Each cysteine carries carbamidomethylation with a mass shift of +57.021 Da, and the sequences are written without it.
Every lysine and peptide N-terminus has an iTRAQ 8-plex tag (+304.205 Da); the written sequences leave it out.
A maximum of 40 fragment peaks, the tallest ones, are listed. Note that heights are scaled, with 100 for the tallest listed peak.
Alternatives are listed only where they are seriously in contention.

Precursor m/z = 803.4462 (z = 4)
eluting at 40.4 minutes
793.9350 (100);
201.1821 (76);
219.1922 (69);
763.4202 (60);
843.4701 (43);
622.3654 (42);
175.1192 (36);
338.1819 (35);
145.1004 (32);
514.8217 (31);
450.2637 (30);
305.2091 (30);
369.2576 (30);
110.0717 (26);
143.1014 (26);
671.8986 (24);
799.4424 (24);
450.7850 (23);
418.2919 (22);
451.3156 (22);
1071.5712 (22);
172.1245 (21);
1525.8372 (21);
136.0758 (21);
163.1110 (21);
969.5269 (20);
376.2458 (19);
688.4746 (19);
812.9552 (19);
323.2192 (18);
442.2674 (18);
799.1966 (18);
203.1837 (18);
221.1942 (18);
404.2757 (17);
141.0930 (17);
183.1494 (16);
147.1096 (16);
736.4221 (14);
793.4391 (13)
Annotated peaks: 175.12 (y1 +R) | 338.18 (y2 +Y) | 450.26 (y4^2 +KE) | 1071.57 (y6 +GD) | 1525.84 (y10) | 763.42 (y10^2) | 812.96 (y11^2 +V) | 369.26 (b1^2 +K) | 514.82 (b3^2 +YQ) | 622.37 (b5^2 +SQ) | 671.90 (b6^2 +V) | 736.42 (b7^2 +E) | 793.94 (b8^2 +D) | 843.47 (b9^2 +V) | 799.20 (precursor-NH3^4) | 136.08 (Imm-Y) | 799.44 (precursor-NH3^4 isotope)
Best hit: KYQSQVEDVPIMIGDKEYR
Assignment confidence: confident
PTMs: only the fixed ones
Molecular formula: C122[13C]21H232N35[15N]3O42S
Monoisotopic mass: 3209.7523 Da
Explained intensity: 50%
Cleavages seen: 11 of 18
Order not shown by the fragments: Y2-Q3, S4-Q5, P10-I13, G14-D15, K16-E17

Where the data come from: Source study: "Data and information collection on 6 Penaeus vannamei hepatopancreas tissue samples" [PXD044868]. The sample comes from Penaeus vannamei. Experimental condition: material: hepatopancreas; treatment: white spot syndrome virus infection; time: 12 h post infection. For digestion, trypsin was used. Measured on Q Exactive HF.